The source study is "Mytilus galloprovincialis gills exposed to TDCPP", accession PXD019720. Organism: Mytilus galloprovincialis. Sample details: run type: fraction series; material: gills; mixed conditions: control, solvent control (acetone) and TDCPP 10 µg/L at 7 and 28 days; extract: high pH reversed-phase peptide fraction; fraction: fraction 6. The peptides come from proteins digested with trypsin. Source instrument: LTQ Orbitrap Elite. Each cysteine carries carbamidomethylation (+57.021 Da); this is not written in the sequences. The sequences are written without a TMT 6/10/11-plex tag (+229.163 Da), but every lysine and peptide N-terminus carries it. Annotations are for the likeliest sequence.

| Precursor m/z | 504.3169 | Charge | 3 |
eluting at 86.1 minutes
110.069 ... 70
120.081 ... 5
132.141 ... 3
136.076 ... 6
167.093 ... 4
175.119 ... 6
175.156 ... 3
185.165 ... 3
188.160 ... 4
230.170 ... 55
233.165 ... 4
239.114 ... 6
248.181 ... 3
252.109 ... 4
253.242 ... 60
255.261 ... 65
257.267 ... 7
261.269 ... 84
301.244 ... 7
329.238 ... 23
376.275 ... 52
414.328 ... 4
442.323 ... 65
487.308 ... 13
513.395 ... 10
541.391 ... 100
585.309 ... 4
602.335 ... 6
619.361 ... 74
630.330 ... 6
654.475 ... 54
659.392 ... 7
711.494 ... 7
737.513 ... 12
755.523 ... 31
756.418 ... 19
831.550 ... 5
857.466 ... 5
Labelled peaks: 376.275 is y1+; 619.361 is y3+; 756.418 is y4+; 857.466 is y5+; 329.238 is b1+; 442.323 is b2+; 541.391 is b3+; 654.475 is b4+; 755.523 is b5+; 487.308 is y2-H2O+; 602.335 is y3-NH3+; 737.513 is b5-H2O+; 301.244 is a1+; 414.328 is a2+; 513.395 is a3+; 239.114 is TH internal; 252.109 is HN internal; 110.069 is immonium H; 230.170 is whole tag
Proposed peptide: VLVLTHNEK
Reliability: near certain
Mods: only the fixed ones
Calculated mass: 1509.9285 Da
Matched intensity: 68%
Protein match: Enhancer of mRNA-decapping protein 4 (MGAL_10B064160, A0A8B6DVG0)
Residues: 267-275
Species: Mytilus galloprovincialis
Residues the ladder does not order: N7-E8